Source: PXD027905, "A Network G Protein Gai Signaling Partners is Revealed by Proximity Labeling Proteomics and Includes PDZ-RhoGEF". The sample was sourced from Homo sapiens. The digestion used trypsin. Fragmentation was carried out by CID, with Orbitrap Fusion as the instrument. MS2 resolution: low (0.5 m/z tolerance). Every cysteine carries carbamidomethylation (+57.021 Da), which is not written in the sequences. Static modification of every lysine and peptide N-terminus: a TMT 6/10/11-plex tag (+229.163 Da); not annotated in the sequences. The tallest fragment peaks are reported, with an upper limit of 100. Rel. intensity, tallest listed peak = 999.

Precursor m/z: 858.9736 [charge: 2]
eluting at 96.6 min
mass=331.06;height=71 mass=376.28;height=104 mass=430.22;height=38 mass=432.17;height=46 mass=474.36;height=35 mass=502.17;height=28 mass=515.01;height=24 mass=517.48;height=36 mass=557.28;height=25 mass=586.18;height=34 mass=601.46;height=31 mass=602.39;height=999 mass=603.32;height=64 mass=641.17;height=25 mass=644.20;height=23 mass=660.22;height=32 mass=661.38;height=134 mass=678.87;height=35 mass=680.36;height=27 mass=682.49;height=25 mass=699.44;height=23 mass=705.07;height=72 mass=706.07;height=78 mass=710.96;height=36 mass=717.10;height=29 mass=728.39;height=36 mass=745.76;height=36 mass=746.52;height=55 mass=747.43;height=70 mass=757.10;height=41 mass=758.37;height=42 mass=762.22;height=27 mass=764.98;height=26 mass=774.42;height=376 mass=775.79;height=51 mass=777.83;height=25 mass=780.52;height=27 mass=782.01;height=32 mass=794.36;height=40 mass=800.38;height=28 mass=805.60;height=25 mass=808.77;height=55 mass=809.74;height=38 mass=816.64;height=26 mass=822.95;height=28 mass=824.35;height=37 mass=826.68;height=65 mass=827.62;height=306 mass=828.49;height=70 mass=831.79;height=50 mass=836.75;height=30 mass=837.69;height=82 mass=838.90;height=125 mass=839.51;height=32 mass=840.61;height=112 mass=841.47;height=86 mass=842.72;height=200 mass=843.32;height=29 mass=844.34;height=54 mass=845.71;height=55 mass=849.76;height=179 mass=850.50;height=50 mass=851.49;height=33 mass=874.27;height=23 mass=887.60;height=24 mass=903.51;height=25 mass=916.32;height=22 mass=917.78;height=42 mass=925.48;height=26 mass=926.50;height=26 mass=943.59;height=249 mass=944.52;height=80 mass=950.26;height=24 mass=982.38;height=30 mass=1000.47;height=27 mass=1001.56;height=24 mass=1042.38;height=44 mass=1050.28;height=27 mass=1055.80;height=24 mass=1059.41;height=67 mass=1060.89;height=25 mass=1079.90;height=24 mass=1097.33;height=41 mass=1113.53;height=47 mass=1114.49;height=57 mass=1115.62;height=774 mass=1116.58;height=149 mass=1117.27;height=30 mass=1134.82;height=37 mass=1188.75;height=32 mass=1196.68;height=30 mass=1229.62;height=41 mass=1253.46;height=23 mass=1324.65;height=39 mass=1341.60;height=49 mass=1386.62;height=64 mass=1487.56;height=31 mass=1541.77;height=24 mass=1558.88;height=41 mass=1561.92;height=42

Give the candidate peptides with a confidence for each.
TVSSGLPEDPEK [very high]

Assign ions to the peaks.
376.28	y1
602.39	y3
943.59	y6
1113.53	y8
430.22	b2
661.38	b5
774.42	b6
1000.47	b8
1115.62	b9
1341.60	b11
699.44	y4-H2O
925.48	y6-H2O
849.76	prec-H2O++
603.32	y3 M+1
944.52	y6 M+1
1116.58	b9 M+1

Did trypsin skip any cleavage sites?
Zero missed sites.

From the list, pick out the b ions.
b2, b5, b6, b8, b9 and b11.

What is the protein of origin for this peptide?
Neuron navigator 3 (NAV3, Q8IVL0), residues 963 to 974.